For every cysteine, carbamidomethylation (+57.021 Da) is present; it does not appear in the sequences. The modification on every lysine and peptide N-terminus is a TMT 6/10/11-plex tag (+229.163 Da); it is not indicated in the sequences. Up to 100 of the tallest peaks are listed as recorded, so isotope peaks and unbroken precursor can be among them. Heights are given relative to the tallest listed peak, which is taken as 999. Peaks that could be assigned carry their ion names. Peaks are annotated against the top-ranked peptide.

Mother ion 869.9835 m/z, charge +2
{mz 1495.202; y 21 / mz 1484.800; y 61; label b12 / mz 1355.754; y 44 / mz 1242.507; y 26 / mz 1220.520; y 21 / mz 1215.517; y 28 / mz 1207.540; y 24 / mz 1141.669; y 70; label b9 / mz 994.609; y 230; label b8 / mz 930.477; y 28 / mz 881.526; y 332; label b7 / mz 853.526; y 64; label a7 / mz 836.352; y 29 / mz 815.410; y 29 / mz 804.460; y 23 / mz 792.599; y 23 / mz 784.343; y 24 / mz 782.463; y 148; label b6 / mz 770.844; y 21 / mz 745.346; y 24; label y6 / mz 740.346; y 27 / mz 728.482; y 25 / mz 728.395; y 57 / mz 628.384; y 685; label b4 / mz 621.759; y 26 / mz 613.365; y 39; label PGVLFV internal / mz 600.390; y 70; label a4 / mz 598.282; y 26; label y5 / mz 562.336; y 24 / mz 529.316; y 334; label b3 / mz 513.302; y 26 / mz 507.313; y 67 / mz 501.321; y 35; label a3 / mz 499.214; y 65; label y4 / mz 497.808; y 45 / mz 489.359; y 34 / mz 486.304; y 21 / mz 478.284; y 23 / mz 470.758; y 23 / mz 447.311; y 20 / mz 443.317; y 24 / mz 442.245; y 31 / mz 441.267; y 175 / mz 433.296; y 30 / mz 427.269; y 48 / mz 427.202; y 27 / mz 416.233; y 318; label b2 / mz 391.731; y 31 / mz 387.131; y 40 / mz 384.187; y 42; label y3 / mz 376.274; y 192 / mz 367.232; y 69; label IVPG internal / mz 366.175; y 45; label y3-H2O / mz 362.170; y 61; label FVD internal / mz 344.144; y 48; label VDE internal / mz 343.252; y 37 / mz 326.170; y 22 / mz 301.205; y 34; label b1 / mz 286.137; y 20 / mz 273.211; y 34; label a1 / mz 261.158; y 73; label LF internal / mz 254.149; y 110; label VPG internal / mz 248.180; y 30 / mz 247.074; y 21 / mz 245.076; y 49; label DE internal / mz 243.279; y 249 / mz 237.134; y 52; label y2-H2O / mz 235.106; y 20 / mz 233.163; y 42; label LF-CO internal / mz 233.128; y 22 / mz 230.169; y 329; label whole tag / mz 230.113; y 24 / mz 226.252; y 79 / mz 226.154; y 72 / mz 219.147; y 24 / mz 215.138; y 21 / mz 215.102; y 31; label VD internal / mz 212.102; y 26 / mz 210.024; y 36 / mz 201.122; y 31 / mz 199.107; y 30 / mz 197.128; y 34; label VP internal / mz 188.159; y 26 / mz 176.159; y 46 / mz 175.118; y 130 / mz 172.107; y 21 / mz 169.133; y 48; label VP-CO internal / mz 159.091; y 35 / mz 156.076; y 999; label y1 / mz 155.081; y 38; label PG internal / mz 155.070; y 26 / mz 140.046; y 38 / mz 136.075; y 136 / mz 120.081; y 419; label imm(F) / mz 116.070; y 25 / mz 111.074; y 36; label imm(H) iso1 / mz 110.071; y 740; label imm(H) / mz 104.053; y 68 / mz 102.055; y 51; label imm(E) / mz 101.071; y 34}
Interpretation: ADIVPGVLFVDEVH
Confidence: 0.99
Chemical formula: C78[13C]4H128N17[15N]O23; Bond coverage: 12 of 13; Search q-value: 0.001; Source protein: RuvB-like helicase (NEMVEDRAFT_v1g243663, A7S8Z2); Species: Nematostella vectensis; Measured neutral mass: 1737.952 Da; Cleavage: one end was not made by the enzyme; Residues the ladder does not order: P5-G6

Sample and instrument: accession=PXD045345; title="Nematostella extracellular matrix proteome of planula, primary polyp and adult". The sample originates from Nematostella vectensis. Sample details: material: decellularized mesoglea (extracellular matrix). Protein cleavage by trypsin. Instrument: Q Exactive.